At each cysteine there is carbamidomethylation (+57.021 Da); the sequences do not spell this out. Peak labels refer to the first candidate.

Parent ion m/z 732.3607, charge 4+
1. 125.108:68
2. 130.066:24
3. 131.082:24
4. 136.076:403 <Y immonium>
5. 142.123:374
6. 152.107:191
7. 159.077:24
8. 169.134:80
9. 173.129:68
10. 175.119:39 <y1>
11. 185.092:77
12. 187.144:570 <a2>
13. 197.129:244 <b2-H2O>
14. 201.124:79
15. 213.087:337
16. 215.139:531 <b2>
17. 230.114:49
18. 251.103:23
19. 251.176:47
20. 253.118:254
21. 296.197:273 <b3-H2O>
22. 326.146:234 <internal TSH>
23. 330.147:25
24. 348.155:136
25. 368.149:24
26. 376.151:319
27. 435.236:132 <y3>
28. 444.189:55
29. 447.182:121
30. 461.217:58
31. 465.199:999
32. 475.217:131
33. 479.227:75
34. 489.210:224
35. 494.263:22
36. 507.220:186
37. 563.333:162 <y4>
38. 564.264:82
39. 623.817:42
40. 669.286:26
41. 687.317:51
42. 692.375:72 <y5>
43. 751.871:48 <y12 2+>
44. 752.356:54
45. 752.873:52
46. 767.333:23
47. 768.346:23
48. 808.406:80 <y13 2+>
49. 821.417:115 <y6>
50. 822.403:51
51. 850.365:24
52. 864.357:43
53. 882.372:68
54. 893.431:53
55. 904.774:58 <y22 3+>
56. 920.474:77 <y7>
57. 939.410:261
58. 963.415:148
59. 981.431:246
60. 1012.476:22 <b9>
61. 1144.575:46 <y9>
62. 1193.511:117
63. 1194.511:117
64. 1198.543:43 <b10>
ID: LTVSESEHQ(deam)WLLEQTSHVEEKPYR
How sure: very strong, 98%
Next best: none found
Modifications: deamidation on Q9
Molecular formula: C129H196N34O44
Protein's organism: Homo sapiens
Observed mass: 2925.414 Da

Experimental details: Sample organism: Homo sapiens. Protease: trypsin. The method of fragmentation was HCD.